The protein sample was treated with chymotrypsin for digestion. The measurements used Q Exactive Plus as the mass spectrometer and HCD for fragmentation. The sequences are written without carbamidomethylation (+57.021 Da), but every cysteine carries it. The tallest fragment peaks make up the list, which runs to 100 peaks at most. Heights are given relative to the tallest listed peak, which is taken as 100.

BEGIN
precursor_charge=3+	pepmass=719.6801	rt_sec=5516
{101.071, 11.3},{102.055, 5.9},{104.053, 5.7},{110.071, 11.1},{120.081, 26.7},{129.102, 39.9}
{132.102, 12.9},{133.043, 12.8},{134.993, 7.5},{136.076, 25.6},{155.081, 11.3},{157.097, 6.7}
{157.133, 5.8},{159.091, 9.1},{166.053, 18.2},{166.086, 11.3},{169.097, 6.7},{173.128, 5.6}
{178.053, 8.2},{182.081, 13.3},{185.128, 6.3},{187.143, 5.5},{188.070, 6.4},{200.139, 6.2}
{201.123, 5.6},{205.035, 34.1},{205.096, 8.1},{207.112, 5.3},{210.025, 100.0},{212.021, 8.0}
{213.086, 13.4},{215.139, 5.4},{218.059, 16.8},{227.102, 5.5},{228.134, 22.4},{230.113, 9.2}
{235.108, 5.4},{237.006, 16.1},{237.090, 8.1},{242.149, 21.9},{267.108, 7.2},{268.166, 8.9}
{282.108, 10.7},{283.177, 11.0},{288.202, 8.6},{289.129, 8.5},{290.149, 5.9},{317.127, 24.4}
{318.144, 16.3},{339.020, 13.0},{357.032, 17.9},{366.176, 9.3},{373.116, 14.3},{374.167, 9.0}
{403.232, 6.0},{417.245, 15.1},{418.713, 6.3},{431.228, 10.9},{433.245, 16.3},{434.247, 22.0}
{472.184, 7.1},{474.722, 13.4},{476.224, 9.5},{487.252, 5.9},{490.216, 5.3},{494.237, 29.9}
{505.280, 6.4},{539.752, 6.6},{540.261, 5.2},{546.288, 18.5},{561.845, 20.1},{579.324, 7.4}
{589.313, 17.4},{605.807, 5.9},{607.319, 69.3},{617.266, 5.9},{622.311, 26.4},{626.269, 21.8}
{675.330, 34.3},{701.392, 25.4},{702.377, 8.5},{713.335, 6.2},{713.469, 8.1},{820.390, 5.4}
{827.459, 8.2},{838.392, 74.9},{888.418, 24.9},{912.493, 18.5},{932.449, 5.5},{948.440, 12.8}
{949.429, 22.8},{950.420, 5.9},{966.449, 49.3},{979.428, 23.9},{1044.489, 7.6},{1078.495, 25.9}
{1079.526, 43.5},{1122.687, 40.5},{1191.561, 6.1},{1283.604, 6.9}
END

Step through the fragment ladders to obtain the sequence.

The precursor appears at m/z 719.6801 with charge 3+; its neutral mass is 2156.018 Da.

y series read C-terminus first; origin at water plus a proton (19.018):
y1 132.102: +113.084 = L/I
y2 288.202: +156.100 = R
y3 417.245: +129.043 = E
y4 546.288: +129.043 = E
y5 675.330: +129.042 = E
y6 838.392: +163.062 = Y
y7 966.449: +128.057 = Q
y8 1079.526: +113.077 = L/I
Step from the final y ion to the whole peptide (MH+): 1077.50 = a gap of unknown composition

b series, N-terminal residue first, counted from a proton (1.007):
b2 267.108: +266.101 = a gap that fits E + H (order open)
b3 366.176: +99.068 = V
b4 494.237: +128.061 = Q
b5 607.319: +113.082 = L/I
b(n) 979.428: +372.109 = a gap of unknown composition
b(n) 1078.495: +99.067 = V

Sequence with mass gaps: <gap 266.101>VQL<gap 372.109>VLQYEEERL. I and L are not distinguished.

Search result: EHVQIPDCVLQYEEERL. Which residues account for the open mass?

Gap 266.101 -> EH (266.102)
Gap 372.109 -> PDC(cam) (372.110)
Calculated mass 2156.021 Da; observed 2156.018 Da.

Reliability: near certain, 99%
Interpreted peaks: 838.392 y6 | 607.319 b5 | 966.449 y7 | 1079.526 y8 | 675.330 y5 | 494.237 b4 | 1078.495 b9 | 136.076 immonium Y | 979.428 b8 | 949.429 y7-NH3 | 546.288 y4 | 589.313 b5-H2O | 417.245 y3 | 373.116 int. PDC | 474.722 y7-H2O 2+ | 132.102 y1 | 948.440 y7-H2O | 133.043 immonium C(cam) | 101.071 immonium Q | 110.071 immonium H | 476.224 b4-H2O | 366.176 b3 | 288.202 y2 | 579.324 a5 | 267.108 b2 | 472.184 int. PDCV | 539.752 b9 2+ | 102.055 a1 | 490.216 b8 2+